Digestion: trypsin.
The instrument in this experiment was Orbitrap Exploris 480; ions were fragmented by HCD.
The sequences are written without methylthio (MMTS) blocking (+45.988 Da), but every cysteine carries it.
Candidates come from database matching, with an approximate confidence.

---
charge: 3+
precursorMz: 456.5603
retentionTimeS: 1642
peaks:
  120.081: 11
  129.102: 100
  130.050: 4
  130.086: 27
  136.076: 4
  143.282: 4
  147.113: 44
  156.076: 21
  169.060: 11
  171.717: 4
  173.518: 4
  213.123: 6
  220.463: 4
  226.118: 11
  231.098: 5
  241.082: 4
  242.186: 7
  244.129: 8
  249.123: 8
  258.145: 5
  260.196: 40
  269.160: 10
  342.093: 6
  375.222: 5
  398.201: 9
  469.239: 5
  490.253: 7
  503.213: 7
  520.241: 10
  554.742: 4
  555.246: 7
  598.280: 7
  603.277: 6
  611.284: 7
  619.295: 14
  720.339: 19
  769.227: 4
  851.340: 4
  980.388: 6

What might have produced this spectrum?
KEFDKTEDDLK
Match confidence: 0.99
Alternatives: none in contention

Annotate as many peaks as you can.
[(147.11, "y1 +K"), (260.20, "y2 +L"), (375.22, "y3 +D"), (490.25, "y4 +D"), (619.30, "y5 +E"), (720.34, "y6 +T"), (258.15, "b2 +KE"), (520.24, "b4 +FD"), (554.74, "b9 2+"), (611.28, "b10 2+ +L"), (129.10, "y1-H2O"), (130.09, "y1-NH3"), (242.19, "y2-H2O"), (503.21, "b4-NH3"), (231.10, "internal TE"), (244.13, "internal DK"), (120.08, "imm(F)")]

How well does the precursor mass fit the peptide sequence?
A theoretical m/z of 456.5612 puts the error at -1.9 ppm.

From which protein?
AAA+ ATPase domain-containing protein (AXG93_2550s1050, A0A176VLC5), residues 92 to 102 (not unique: other genes encoding it, 1).

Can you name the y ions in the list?
y1, y2, y3, y4, y5 and y6.